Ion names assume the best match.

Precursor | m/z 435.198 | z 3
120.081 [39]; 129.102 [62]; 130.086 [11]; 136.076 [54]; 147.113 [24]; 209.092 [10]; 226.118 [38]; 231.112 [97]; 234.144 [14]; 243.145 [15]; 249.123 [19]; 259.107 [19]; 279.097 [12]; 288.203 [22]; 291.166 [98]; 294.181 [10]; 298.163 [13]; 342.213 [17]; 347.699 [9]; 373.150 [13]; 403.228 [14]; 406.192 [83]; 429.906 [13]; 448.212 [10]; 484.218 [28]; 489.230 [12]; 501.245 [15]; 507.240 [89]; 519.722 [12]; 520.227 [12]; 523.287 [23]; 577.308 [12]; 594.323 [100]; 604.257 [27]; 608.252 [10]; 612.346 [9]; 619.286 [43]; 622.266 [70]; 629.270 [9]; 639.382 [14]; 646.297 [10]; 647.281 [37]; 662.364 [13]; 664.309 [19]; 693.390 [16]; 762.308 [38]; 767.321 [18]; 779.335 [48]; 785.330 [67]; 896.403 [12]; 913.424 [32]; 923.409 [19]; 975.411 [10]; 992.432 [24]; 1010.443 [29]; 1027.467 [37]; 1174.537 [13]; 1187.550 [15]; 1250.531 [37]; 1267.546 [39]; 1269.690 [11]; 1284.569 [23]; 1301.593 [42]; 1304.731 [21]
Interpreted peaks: 147.113 [y1+ +K]; 234.144 [y2+ +S]; 291.166 [y3+ +G]; 406.192 [y4+ +D]; 507.240 [y5+ +T]; 622.266 [y6+ +D]; 785.330 [y7+ +Y]; 913.424 [y8+ +K]; 1027.467 [y9+ +N]; 1174.537 [y10+ +F]; 129.102 [y1-H2O+]; 130.086 [y1-NH3+]; 489.230 [y5-H2O+]; 604.257 [y6-H2O+]; 767.321 [y7-H2O+]; 896.403 [y8-NH3+]; 448.212 [y8-H2O++]; 1010.443 [y9-NH3+]; 259.107 [b2-H2O+]; 373.150 [b3-H2O+]; 501.245 [b4-H2O+]; 664.309 [b5-H2O+]; 779.335 [b6-H2O+]; 249.123 [a2+]; 243.145 [internal-NK]; 279.097 [internal-YD]; 120.081 [imm(F)]; 136.076 [imm(Y)]
First choice: EFNKYDTDGSK
Conf.: 99%
Lower-ranked matches: -
Molecular formula: C56H82N14O22
Calculated monoisotopic mass: 1302.5728 Da
Bond coverage: 10 of 10
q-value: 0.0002
Protein's organism: Mus musculus
Measured neutral mass: 1302.572 Da

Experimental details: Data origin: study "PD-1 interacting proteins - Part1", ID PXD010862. Source species: Mus musculus. Proteolytic enzyme: trypsin. MS used: Orbitrap Fusion Lumos. Multiply charged fragments may be listed at their singly charged m/z, since the data were charge-deconvoluted.